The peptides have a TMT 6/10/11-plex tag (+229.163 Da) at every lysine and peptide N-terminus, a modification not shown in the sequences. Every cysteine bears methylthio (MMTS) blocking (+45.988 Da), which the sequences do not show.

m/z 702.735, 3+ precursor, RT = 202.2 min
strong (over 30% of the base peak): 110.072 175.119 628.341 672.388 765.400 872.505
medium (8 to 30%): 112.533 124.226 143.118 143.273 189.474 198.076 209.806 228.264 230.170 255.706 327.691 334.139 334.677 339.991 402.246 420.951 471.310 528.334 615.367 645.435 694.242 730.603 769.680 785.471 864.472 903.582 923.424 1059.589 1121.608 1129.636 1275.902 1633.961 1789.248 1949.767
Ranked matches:
1. AGLGSGLSLSGIVHPELNR, probability 99%
PTMs: only the fixed ones; Share of listed intensity explained: 64%; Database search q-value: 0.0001; Protein match: Very long-chain specific acyl-CoA dehydrogenase, mitochondrial (ACADVL, G1SS41); Taxon: Oryctolagus cuniculus; Measured neutral mass: 2105.183 Da; Order not fixed by the main ion series: A1-L3, S10-G11, P15-E16, L17-N18
Annotation: 110.07 [imm. H], 628.34 [y(5)], 672.39 [b(6)], 872.51 [b(8)], 175.12 [y(1)], 765.40 [y(6)], 864.47 [y(7)], 785.47 [b(7)], 1129.64 [b(11)], 230.17 [whole tag], 528.33 [b(4)], 1121.61 [y(10)], 615.37 [b(5)], 471.31 [b(3)], 402.25 [y(3)]

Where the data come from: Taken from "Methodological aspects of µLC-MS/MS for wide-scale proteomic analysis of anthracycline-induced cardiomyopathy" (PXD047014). Organism: Oryctolagus cuniculus. Digestion was done with trypsin. Data were collected with HCD fragmentation on Q Exactive.